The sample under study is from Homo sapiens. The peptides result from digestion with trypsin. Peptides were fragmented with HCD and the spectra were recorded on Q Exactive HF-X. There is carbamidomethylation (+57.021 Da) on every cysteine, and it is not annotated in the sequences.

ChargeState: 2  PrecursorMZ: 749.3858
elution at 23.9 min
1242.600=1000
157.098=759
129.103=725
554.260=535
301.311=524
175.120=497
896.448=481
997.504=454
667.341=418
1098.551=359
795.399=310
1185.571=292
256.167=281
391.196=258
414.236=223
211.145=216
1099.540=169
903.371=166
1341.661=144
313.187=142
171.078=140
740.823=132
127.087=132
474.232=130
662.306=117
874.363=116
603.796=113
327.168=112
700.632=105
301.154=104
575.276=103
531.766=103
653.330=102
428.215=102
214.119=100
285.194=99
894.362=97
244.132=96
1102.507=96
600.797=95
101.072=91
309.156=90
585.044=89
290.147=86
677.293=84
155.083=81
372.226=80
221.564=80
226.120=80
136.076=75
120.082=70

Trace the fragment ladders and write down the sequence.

In neutral form, the 2+ precursor at m/z 749.3858 has a mass of 1496.757 Da.

Stepping through the y ions from the C-terminus, beginning from water plus a proton (19.018):
y1 175.120: +156.102 = R
y2 290.147: +115.027 = D
y3 391.196: +101.049 = T
y4 554.260: +163.064 = Y
y5 667.341: +113.081 = L/I
y6 795.399: +128.058 = Q
y7 896.448: +101.049 = T
y8 997.504: +101.056 = T
y9 1098.551: +101.047 = T
y10 1185.571: +87.020 = S
y11 1242.600: +57.029 = G
y12 1341.661: +99.061 = V
Interval from the last y ion to the full peptide (MH+): 156.10 = a gap that could be R, or G + V

b series | from N-terminus | start H+ (1.007):
b(n) 157.098: +156.091 = a gap that could be R, or G + V
b(n) 256.167: +99.069 = V
b(n) 313.187: +57.020 = G

Combined: <gap 156.091>VGSTTTQLYTDR. These steps give only the mass of each gap. I and L are not distinguished.

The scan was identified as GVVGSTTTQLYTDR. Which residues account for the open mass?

GV accounts for the 156.091 gap (calc. 156.090).
Calculated mass 1496.747 Da; observed 1496.757 Da.

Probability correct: 0.99
Assigned peaks: [(101.072, "imm. Q"), (129.103, "a2"), (136.076, "imm. Y"), (157.098, "b2"), (175.120, "y1"), (226.120, "int VGS-H2O"), (244.132, "int VGS"), (256.167, "b3"), (285.194, "a4"), (290.147, "y2"), (313.187, "b4"), (391.196, "y3"), (554.260, "y4"), (667.341, "y5"), (795.399, "y6"), (896.448, "y7"), (997.504, "y8"), (1098.551, "y9"), (1185.571, "y10"), (1242.600, "y11"), (1341.661, "y12")]